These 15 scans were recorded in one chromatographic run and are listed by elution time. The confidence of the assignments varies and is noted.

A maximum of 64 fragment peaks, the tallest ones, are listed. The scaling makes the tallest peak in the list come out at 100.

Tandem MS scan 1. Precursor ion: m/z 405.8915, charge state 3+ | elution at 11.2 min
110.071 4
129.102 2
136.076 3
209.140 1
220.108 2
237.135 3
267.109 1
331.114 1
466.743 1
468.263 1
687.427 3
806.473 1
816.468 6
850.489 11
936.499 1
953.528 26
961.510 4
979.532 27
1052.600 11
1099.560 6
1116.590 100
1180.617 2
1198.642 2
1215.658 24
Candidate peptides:
1. VHEKRVREY: strong
Modifications: none; Cleavages seen: 3 of 8; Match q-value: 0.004; Protein match: Histone-lysine N-methyltransferase NSD3 (NSD3, Q9BZ95); Location: 322-330
Annotation:
ion	m/z
y8	1116.590
y7	979.532
p	1215.658
y6	850.489
y8-NH3	1099.560
imm(H)	110.071
y7-H2O	961.510
b2	237.135
imm(Y)	136.076
a2	209.140
internal-HE	267.109

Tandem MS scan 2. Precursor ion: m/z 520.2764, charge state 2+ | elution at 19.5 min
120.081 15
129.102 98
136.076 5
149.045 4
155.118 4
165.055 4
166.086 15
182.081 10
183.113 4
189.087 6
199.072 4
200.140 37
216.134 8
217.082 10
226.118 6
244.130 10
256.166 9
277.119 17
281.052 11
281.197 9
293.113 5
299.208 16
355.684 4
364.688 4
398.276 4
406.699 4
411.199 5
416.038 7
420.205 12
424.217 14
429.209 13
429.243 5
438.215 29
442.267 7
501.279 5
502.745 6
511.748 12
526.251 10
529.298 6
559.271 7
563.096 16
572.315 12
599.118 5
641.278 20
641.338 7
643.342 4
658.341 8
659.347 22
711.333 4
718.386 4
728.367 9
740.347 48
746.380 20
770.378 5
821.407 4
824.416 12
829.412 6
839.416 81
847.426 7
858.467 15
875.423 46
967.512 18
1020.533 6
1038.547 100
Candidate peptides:
1. SKLDSQKAY: strong
Modifications: none; Cleavages seen: 3 of 8; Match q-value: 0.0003; Protein match: Dedicator of cytokinesis protein 6 (DOCK6, Q96HP0); Location: 1811-1819
Annotation:
ion	m/z
b8	858.467
y7	824.416
y1	182.081
b2	216.134
imm(Y)	136.076
y6	711.333
Apparently also in the isolation window: AKVVDKSEY (2+, m/z 519.78): b2 200.140, b3 299.208, b4 398.276, y4 526.251, y5 641.278, y6 740.347, y7 839.416, y8 967.512

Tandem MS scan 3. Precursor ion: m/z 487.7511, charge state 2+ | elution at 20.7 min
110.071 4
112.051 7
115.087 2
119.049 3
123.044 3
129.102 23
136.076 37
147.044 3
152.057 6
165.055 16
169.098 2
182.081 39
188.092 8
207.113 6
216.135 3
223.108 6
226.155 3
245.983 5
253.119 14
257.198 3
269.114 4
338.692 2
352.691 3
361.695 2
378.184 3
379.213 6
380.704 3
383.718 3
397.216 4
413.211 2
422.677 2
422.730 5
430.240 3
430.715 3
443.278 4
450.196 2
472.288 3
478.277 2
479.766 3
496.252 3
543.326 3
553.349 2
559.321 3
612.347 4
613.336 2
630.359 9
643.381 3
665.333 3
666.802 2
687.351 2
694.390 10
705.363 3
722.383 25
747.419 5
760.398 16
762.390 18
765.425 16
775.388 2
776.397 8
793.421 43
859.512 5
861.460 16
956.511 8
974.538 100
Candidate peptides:
1. KKSGASYAY: very strong
Modifications: none; Cleavages seen: 5 of 8; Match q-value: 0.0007; Protein match: Y+L amino acid transporter 1 (SLC7A7, Q9UM01); Location: 98-106
Annotation:
ion	m/z
b8	793.421
y1	182.081
imm(Y)	136.076
b7	722.383
a8	765.425
y2	253.119
a7	694.390
b8-NH3	776.397
b8++	397.216
b7-H2O++	352.691
b5	472.288
b2	257.198
b6	559.321
b7-NH3	705.363
b7++	361.695

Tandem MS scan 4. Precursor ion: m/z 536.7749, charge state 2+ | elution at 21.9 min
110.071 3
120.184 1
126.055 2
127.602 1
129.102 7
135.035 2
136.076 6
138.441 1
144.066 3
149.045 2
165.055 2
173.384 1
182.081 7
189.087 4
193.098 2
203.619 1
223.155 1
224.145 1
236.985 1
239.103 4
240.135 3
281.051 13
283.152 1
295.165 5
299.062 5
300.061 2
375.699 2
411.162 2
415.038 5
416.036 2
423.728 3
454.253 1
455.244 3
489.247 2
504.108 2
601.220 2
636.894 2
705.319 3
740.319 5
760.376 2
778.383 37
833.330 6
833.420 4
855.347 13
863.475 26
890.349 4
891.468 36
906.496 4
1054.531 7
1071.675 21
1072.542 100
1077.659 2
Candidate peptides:
1. (pyro)-QKKDTGHIY: very strong
Modifications: cyclisation to pyroglutamate on the N-terminus; Cleavages seen: 5 of 8; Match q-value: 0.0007; Protein match: Serine/threonine-protein kinase 38-like (STK38L, Q9Y2H1); Location: 108-116
Annotation:
ion	m/z
p	1072.542
b7	778.383
b8	891.468
a8	863.475
y1	182.081
imm(Y)	136.076
y2	295.165
y7	833.420
imm(H)	110.071
b2	240.135
y6	705.319
b7-H2O	760.376
y4	489.247
internal-DTGH	411.162
Apparently also in the isolation window: DTDDRTEGY (2+, m/z 536.22): y2 239.103, y6 740.319, b7 833.330, y7 855.347, b8 890.349

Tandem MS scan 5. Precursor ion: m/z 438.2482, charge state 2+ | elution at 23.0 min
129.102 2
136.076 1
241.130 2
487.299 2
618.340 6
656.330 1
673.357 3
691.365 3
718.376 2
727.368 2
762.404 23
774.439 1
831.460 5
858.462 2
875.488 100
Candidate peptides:
1. TRMAGRAL: moderate
2. TRMQRLA: very weak
3. TRMRQIA: very weak
More than one sequence is compatible with the scan.
Annotation (first sequence):
ion	m/z
p	875.488
y6	618.340
b6	673.357
b2-NH3	241.130
y5	487.299
b7-NH3	727.368
b6-NH3	656.330
y7	774.439

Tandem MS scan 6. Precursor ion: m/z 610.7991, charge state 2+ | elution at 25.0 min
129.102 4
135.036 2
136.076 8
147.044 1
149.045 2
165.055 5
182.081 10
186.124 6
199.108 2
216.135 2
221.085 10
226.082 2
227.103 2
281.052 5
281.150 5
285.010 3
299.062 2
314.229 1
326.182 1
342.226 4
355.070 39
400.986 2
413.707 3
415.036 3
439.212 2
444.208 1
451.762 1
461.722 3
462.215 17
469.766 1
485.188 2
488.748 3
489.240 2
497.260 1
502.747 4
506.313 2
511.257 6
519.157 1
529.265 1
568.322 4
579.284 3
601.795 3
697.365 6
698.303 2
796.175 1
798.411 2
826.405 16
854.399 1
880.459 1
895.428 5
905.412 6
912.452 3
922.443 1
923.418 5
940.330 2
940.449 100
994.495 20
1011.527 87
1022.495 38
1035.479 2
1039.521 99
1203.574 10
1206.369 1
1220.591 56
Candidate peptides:
1. GKRPEEENVY: very strong
Modifications: none; Cleavages seen: 7 of 9; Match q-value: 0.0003; Protein match: B-cell scaffold protein with ankyrin repeats (BANK1, Q8NDB2); Location: 728-737
Annotation:
ion	m/z
b8	940.449
b9	1039.521
a9	1011.527
p	1220.591
b9-NH3	1022.495
b8-NH3++	462.215
b7	826.405
y1	182.081
imm(Y)	136.076
b9-H2O++	511.257
b6	697.365
b2	186.124
y2	281.150
b8-NH3	923.418
b3	342.226
b5	568.322
b8-H2O++	461.722
b7++	413.707
p-H2O++	601.795
a8	912.452
internal-PE	227.103
internal-PEEE	485.188
internal-PE-CO	199.108
y8	1035.479
a7	798.411
internal-PEEENV	698.303
b8-H2O	922.443
a3	314.229

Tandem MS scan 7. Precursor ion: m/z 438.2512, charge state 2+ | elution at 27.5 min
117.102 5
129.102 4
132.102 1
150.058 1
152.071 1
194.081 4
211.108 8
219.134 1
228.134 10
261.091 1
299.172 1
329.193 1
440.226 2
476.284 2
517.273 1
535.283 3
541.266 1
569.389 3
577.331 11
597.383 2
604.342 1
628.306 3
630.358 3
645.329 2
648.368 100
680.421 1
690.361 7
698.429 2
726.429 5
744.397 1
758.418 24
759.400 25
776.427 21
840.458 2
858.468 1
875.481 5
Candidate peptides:
1. VQATRTSL: very strong
Modifications: none; Cleavages seen: 6 of 7; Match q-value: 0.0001; Protein match: Activating transcription factor 7-interacting protein 1 (ATF7IP, Q6VMQ6); Location: 882-889
Annotation:
ion	m/z
y6	648.368
y7-NH3	759.400
y7-H2O	758.418
y7	776.427
y5	577.331
b2	228.134
b2-NH3	211.108
y6-H2O	630.358
y4	476.284
b3	299.172
internal-ATR	329.193
y2	219.134
b7	744.397
y1	132.102

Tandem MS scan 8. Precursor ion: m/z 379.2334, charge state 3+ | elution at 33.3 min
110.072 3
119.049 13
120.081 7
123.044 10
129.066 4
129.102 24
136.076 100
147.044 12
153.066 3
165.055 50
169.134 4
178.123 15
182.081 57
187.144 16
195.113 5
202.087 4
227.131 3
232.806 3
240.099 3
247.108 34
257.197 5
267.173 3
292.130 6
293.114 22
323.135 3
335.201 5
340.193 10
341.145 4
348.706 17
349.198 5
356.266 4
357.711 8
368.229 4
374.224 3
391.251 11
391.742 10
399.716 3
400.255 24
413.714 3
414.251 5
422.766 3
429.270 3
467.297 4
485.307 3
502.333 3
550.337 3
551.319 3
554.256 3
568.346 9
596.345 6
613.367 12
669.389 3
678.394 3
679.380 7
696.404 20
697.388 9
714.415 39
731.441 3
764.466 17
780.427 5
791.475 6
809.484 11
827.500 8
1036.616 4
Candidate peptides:
1. KKVIDTRLY: moderate
Annotation:
ion	m/z
imm(Y)	136.076
y1	182.081
b2++	129.102
p++	568.346
b2	257.197
y6	780.427
b3	356.266
Apparently also in the isolation window: KKVEQTIQY (3+, m/z 379.55): b4 485.307, b5 613.367, b6 714.415, b7 827.500

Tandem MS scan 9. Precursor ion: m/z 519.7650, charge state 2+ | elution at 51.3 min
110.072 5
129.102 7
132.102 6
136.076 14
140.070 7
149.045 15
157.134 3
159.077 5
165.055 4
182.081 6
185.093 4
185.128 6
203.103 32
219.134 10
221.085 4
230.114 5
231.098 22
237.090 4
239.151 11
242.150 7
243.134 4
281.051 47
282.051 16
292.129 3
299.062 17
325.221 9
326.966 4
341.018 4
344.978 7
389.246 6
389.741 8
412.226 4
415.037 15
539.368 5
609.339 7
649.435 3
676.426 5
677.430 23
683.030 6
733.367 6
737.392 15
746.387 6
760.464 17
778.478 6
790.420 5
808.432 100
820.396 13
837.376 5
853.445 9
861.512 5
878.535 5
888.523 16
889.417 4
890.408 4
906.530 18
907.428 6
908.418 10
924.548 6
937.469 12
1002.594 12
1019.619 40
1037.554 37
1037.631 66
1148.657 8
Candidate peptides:
1. TEAQRFSSL: very strong
Modifications: none; Cleavages seen: 7 of 8; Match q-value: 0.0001; Protein match: ATP-binding cassette sub-family G member 1 (ABCG1, P45844); Location: 61-69
Annotation:
ion	m/z
y7	808.432
a2	203.103
b2	231.098
y6	737.392
b7	820.396
y8	937.469
y2	219.134
y5	609.339
y1	132.102
b6	733.367
b8	907.428
y7-H2O	790.420
b8-NH3	890.408
b8-H2O	889.417

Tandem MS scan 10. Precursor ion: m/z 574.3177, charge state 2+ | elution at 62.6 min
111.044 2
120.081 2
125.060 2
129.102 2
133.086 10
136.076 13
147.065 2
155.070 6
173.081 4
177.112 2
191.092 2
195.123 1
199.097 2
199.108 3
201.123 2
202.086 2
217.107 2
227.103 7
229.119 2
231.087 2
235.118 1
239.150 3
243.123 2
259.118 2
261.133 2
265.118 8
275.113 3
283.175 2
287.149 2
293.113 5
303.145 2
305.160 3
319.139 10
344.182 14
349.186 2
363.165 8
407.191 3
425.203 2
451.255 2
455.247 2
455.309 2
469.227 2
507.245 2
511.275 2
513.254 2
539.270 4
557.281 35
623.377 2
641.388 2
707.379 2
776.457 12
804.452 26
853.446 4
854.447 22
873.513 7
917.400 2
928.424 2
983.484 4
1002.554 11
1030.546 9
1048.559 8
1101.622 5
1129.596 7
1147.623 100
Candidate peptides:
1. VRAKWYPEV: very strong
Modifications: none; Cleavages seen: 6 of 8; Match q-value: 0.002
Annotation:
ion	m/z
p	1147.623
b6	804.452
y3	344.182
imm(Y)	136.076
a6	776.457
a8	1002.554
b8	1030.546
y8	1048.559
b2-NH3	239.150
b4	455.309
b5-H2O	623.377
y4	507.245
b5	641.388
b7++	451.255
y2-H2O	229.119

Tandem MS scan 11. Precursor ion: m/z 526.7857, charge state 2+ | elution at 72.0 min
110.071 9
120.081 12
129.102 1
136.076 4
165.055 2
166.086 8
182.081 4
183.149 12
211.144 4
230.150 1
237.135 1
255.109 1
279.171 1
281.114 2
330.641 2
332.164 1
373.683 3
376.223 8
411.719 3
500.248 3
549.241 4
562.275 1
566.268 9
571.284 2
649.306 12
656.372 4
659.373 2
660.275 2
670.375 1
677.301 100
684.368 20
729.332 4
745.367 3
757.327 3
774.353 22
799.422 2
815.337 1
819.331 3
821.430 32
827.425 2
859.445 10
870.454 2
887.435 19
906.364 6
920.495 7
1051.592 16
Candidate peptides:
1. TKISTQLDF: strong
Modifications: none; Cleavages seen: 4 of 8; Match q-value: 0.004; Protein match: Nucleoprotein TPR (TPR, P12270); Location: 712-720
Annotation:
ion	m/z
imm(F)	120.081
y1	166.086
y2	281.114
b6	659.373
b8-NH3	870.454
b2	230.150
Apparently also in the isolation window: DRYGGQPLF (2+, m/z 526.76): y2 279.171, y3 376.223, b5 549.241, b6 677.301, b7 774.353, b8 887.435

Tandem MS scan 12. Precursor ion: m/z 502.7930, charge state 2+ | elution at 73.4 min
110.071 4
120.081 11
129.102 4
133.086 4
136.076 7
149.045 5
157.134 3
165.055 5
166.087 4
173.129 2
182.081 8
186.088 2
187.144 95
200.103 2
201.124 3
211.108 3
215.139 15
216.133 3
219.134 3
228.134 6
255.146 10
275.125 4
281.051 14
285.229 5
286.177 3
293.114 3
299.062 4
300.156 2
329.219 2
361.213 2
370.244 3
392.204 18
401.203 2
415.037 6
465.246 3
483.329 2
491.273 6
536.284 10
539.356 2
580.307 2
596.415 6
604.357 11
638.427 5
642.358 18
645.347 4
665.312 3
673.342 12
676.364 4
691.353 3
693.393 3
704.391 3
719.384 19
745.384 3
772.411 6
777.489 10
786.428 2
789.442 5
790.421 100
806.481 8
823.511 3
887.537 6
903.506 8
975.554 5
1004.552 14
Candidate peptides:
1. SKLPLVGQY: strong
Modifications: none; Cleavages seen: 5 of 8; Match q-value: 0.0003; Protein match: Cyclin-dependent kinase 10 (CDK10, Q15131); Location: 267-275
Annotation:
ion	m/z
b8-NH3	806.481
y1	182.081
imm(Y)	136.076
y7-NH3	772.411
b6	638.427
y7	789.442
y6	676.364
y2-NH3	293.114
b2	216.133
b8	823.511
b5	539.356
b3	329.219
Apparently also in the isolation window: TLADLVHHV (2+, m/z 502.78): b2 215.139, y2 255.146, b3 286.177, y3 392.204, b4 401.203, y4 491.273, y5 604.357, y6 719.384, y7 790.421, y8 903.506

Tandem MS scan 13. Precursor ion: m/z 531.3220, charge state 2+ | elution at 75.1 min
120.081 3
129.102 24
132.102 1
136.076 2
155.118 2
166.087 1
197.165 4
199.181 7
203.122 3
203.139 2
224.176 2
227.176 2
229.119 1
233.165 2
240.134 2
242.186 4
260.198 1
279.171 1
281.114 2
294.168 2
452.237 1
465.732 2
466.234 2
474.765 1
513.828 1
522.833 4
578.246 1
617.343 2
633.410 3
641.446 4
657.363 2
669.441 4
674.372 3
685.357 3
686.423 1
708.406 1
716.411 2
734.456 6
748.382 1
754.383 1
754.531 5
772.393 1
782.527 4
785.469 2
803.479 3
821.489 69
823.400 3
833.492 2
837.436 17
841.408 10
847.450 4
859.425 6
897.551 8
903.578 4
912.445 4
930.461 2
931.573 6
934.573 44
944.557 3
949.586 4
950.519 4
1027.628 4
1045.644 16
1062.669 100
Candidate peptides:
1. KLSLQVLNF: strong
Modifications: none; Cleavages seen: 4 of 8; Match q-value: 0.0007; Protein match: Protein FAM91A1 (FAM91A1, Q658Y4); Location: 764-772
Annotation:
ion	m/z
b2	242.186
b7	782.527
b6	669.441
imm(F)	120.081
y6-NH3	716.411
b2-H2O	224.176
y1	166.087
Apparently also in the isolation window: HRFPFSSAL (2+, m/z 531.28): y1 132.102, y2 203.139, b2 294.168, b5 685.357, b6 772.393, b7 859.425, b8 930.461

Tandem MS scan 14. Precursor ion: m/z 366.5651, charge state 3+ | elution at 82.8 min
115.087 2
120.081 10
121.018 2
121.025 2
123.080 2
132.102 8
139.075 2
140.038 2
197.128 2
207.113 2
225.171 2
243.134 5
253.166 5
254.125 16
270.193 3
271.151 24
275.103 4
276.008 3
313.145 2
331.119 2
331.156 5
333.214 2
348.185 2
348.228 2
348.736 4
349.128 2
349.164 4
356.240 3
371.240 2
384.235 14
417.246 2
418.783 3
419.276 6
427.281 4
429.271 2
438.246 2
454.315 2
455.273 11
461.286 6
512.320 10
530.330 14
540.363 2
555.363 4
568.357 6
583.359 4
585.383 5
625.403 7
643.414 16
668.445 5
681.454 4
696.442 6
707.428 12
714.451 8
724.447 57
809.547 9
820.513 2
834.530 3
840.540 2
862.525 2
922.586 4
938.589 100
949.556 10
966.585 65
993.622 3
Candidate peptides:
1. NRIALRLEL: very strong
Modifications: none; Cleavages seen: 6 of 8; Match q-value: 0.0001; Protein match: Lactadherin (MFGE8, Q08431); Location: 376-384
Annotation:
ion	m/z
a8	938.589
b8	966.585
b2	271.151
y5	643.414
b2-NH3	254.125
b3	384.235
y4	530.330
b6-NH3	707.428
b4	455.273
y4-H2O	512.320
b8-NH3	949.556
y1	132.102
y6	714.451
y5-H2O	625.403
b5	568.357
y6-H2O	696.442
b7++	419.276
y2-H2O	243.134
a4	427.281
a3	356.240
internal-RI	270.193
b7-NH3	820.513
a5	540.363
internal-RIAL	454.315
b4-NH3	438.246

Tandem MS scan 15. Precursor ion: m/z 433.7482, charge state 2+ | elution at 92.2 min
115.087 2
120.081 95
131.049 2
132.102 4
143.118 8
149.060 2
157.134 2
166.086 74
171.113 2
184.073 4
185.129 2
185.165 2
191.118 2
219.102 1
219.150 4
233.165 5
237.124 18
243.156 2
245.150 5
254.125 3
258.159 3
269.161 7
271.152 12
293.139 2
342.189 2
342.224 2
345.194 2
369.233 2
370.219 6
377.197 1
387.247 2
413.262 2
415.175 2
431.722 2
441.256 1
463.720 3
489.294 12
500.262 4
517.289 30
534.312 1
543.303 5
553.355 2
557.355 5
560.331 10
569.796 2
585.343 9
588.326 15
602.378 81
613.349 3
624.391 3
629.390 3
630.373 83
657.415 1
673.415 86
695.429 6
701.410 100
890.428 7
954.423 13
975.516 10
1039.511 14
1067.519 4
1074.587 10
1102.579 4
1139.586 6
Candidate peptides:
1. GGRVFLAF: very strong
Modifications: none; Cleavages seen: 5 of 7; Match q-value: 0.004; Protein match: Adhesion G protein-coupled receptor E5 (ADGRE5, P48960); Location: 2-9
Annotation:
ion	m/z
b7	701.410
imm(F)	120.081
a7	673.415
b6	630.373
a6	602.378
y1	166.086
b5	517.289
y2	237.124
b3	271.152
a5	489.294
b4	370.219
b5-NH3	500.262
b6-NH3	613.349
b3-NH3	254.125
internal-LA-CO	157.134
a4	342.224
internal-LA	185.129
a3	243.156

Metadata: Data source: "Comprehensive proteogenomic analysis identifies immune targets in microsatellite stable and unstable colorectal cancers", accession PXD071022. The sample under study is from Homo sapiens. HLA class I immunopeptidomics of primary colorectal tumours was combined with matched RNA-seq. The aim was to find tumour-associated and aberrantly expressed tumour-specific antigens, and to test whether microsatellite-stable tumours are antigen poor compared with microsatellite-unstable ones. Each tumour gave one immunoprecipitation, injected twice. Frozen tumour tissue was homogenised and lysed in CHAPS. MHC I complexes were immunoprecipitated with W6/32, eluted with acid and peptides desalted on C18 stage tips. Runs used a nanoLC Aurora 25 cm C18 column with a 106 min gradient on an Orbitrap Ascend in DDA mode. Recorded for this sample: material: primary tumor tissue (colon); clinical group: colorectal adenocarcinoma; extract: HLA class I peptides (W6/32 immunoprecipitation). Peptides analyzed as is, no protease digest. The instrument in this experiment was Orbitrap Ascend.